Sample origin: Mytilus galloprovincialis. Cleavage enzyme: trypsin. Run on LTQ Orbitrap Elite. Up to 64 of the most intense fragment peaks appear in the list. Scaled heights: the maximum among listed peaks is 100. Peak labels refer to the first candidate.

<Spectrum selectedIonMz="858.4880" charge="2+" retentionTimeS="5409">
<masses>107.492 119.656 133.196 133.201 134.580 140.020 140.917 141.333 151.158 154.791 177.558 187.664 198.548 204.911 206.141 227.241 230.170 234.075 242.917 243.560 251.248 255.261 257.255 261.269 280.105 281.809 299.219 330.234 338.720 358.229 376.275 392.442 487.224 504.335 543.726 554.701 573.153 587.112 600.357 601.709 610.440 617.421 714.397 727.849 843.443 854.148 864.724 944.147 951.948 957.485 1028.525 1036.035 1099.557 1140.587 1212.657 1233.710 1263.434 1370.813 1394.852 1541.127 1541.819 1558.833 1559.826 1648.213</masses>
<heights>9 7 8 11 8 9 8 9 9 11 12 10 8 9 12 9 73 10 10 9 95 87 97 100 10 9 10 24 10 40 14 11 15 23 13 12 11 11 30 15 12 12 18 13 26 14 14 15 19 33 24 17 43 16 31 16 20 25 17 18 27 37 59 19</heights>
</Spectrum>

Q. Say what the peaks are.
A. 376.275 -> y1 +K(tmt); 504.335 -> y2 +Q; 617.421 -> y3 +L; 358.229 -> b1 +(tmt)-Q; 600.357 -> b3 +LE; 714.397 -> b4 +N; 843.443 -> b5 +E; 957.485 -> b6 +N; 1028.525 -> b7 +A; 1099.557 -> b8 +A; 1212.657 -> b9 +L; 330.234 -> a1; 230.170 -> cleaved tag

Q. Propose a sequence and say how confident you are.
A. (tmt)-QLENENAALQK(tmt)
Assignment confidence: 99%